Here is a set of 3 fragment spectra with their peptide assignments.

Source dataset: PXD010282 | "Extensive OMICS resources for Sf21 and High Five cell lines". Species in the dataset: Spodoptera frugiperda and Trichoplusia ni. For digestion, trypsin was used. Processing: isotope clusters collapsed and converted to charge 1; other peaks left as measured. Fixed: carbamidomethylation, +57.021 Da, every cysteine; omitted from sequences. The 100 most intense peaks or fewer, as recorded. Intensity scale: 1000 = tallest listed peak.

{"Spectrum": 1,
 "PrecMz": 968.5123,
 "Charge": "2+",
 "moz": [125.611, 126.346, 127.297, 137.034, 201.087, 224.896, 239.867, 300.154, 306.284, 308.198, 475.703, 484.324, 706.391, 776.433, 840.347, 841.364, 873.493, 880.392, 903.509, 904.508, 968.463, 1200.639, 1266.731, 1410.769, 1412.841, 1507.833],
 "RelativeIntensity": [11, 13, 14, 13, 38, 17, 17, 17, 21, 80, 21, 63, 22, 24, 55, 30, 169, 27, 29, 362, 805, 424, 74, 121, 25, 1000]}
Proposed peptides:
- AEVEPPLPETPPAPAPAPR [90%]
Modifications: none
Formula: C88H138N22O27
Intensity explained: 54%
Bonds covered: 7 of 18
Source protein: protein kinase C (LOC113499200, A0A7E5W423)
Assigned peaks: y8 at 776.433; y9 at 873.493; y12 at 1200.639; y14 at 1410.769; y15 at 1507.833; b2 at 201.087; b3 at 300.154; internal PPL at 308.198

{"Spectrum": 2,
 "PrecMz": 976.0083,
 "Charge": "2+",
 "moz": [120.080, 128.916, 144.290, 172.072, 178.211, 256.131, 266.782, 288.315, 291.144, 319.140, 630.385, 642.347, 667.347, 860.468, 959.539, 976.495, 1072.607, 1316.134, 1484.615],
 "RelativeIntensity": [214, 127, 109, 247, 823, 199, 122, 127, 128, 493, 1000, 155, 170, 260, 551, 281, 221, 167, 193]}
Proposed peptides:
- GNFIDNAFIVTEPTITAK [90%]
Modifications: none
Formula: C89H139N21O28
Intensity explained: 56%
Bonds covered: 6 of 17
Assigned peaks: y6 at 630.385; y8 at 860.468; y9 at 959.539; y10 at 1072.607; b2 at 172.072; b3 at 319.140; a3 at 291.144; immonium F at 120.080

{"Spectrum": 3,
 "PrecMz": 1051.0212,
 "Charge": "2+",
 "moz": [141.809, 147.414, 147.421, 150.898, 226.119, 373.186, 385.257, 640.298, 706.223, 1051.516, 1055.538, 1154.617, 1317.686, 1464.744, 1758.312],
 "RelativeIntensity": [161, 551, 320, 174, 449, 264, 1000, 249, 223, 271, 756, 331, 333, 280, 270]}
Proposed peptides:
- [-17.0265]-QATQPQFYVGDDGNLVPIR [90%]
Modifications: cyclisation to pyroglutamate on the N-terminus
Formula: C94H141N25O30
Intensity explained: 61%
Bonds covered: 5 of 18
Assigned peaks: y3 at 385.257; y10 at 1055.538; y11 at 1154.617; y12 at 1317.686; y13 at 1464.744; internal QP at 226.119; internal PQF at 373.186